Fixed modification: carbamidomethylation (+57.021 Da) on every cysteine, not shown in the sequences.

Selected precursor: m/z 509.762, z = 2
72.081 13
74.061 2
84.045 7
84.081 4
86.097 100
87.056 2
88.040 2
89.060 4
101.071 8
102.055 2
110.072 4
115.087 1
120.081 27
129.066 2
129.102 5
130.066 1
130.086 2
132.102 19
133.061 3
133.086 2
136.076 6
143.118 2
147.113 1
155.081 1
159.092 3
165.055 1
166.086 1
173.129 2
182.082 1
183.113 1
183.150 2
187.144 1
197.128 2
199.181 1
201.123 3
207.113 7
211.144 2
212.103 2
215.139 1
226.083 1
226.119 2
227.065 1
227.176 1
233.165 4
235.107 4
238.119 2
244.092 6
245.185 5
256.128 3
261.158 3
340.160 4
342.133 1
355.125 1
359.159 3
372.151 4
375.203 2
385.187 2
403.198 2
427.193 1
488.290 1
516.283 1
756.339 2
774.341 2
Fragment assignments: 74.061 is Imm-T; 84.045 is Imm-Q-NH3; 86.097 is Imm-L/I; 88.040 is a1; 101.071 is Imm-Q; 120.081 is Imm-F; 132.102 is y1; 155.081 is int PG; 226.083 is b2-H2O; 226.119 is int QP; 227.065 is b2-NH3; 227.176 is y2-H2O; 233.165 is int FL-CO; 238.119 is int PGT-H2O; 244.092 is b2; 245.185 is y2; 256.128 is int PGT; 261.158 is int FL; 355.125 is b3-NH3; 372.151 is b3; 403.198 is int PGTF; 516.283 is int PGTFL; 774.341 is b7
Suggested sequence: DQQPGTFLL
Match probability: 95%
Modifications: none
Calculated monoisotopic mass: 1017.5131 Da
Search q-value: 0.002
From protein: Signal transducer and activator of transcription 1 (Stat1, P42225)
Stretches of unproven order: D1-Q2, P4-F7

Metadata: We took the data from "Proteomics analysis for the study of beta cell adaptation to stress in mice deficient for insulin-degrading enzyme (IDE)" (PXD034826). The sample is from Mus musculus. Sample conditions: strain: NOD; material: pancreatic islets. The proteins had been digested by trypsin. Spectra were acquired on timsTOF. Peaks come from MaxQuant's processed lists, in which most multiply charged fragments are given as 1+.